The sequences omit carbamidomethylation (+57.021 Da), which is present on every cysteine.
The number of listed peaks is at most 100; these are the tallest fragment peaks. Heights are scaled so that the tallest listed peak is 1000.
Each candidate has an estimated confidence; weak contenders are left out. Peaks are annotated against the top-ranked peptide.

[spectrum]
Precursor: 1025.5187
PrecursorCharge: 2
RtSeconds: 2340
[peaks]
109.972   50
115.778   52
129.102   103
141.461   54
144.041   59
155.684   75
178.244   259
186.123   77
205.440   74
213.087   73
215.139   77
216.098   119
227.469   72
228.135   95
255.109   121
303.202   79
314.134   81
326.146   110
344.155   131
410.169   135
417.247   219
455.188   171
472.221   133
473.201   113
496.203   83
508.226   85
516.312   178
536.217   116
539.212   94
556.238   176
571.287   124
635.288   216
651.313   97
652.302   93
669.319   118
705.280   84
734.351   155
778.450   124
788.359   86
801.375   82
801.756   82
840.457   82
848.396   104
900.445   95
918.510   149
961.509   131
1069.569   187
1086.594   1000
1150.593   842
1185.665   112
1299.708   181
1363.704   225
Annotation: 129.102: y1-H2O; 303.202: y3; 326.146: b4-H2O; 344.155: b4; 417.247: y4; 455.188: b5-H2O; 473.201: b5; 516.312: y5; 536.217: int. PAGM[+15.9949]Y; 556.238: b6-H2O; 635.288: int. PAGM[+15.9949]YV; 669.319: b7-H2O; 778.450: y7; 801.375: b8; 900.445: b9; 918.510: y9-CH4SO; 1086.594: y11-CH4SO; 1150.593: y11; 1185.665: y12-CH4SO; 1299.708: y13-CH4SO; 1363.704: y13
ID: AGNTETINVPAGM[+15.9949]YVVNGVK
Conf.: good
Other contenders: n/a
PTMs: oxidation on M13; Calculated monoisotopic mass: 2049.0201 Da; Matched intensity: 59%; Cleavages seen: 9 of 19; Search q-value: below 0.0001; Measured neutral mass: 2049.023 Da; Order not shown by the fragments: A1-T4, T6-I7, P10-M13, Y14-V15, G18-K20

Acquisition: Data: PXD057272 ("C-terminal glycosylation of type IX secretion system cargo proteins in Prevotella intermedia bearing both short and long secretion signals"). This one is from Prevotella intermedia ATCC 25611 = DSM 20706. The sample: strain: ATCC 25611; medium: brain-heart infusion and tryptic soy broth with hemin, vitamin K and cysteine; time: 24 h growth. Proteins were subjected to digestion with trypsin. Mass spectrometer: Orbitrap Fusion Lumos.